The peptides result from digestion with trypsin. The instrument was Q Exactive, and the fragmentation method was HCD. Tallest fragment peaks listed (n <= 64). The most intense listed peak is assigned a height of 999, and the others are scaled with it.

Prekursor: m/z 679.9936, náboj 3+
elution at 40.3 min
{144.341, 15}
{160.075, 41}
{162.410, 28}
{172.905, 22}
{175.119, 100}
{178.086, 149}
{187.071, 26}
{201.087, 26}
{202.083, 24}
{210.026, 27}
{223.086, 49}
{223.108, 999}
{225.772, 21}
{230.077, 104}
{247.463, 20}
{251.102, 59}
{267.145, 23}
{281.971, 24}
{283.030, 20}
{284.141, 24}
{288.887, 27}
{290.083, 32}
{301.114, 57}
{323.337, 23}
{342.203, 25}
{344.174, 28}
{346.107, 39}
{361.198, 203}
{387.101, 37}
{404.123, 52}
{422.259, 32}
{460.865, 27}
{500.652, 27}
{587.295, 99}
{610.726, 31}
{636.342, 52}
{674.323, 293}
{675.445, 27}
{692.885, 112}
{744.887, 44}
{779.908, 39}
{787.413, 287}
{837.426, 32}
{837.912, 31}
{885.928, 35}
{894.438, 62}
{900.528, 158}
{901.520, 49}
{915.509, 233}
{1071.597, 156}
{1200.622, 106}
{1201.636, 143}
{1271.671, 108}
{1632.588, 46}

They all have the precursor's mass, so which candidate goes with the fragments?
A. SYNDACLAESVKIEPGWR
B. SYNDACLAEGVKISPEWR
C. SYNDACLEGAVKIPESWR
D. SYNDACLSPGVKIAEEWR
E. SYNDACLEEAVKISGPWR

Choice B (SYNDACLAEGVKISPEWR). b and y ions matched in the spectrum: 11 for A, 15 for B, 12 for C, 9 for D and 9 for E.

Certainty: 99%
Annotation: y1 +R at 175.12 | y2 +W at 361.20 | y4 +PE at 587.30 | y5 +S at 674.32 | y6 +I at 787.41 | y7 +K at 915.51 | y9 +GV at 1071.60 | y10 +E at 1200.62 | y11 +A at 1271.67 | y11^2 at 636.34 | y12^2 +L at 692.89 | y14^2 +AC at 779.91 | y15^2 +D at 837.43 | y16^2 +N at 894.44 | b2 +SY at 251.10 | y2-17 at 344.17 | y16-17^2 at 885.93 | a2 at 223.11 | internal DA at 187.07 | internal AE at 201.09 | internal ND-28 at 202.08 | internal ND at 230.08 | internal DAC at 290.08 | internal NDA at 301.11 | internal NDAC at 404.12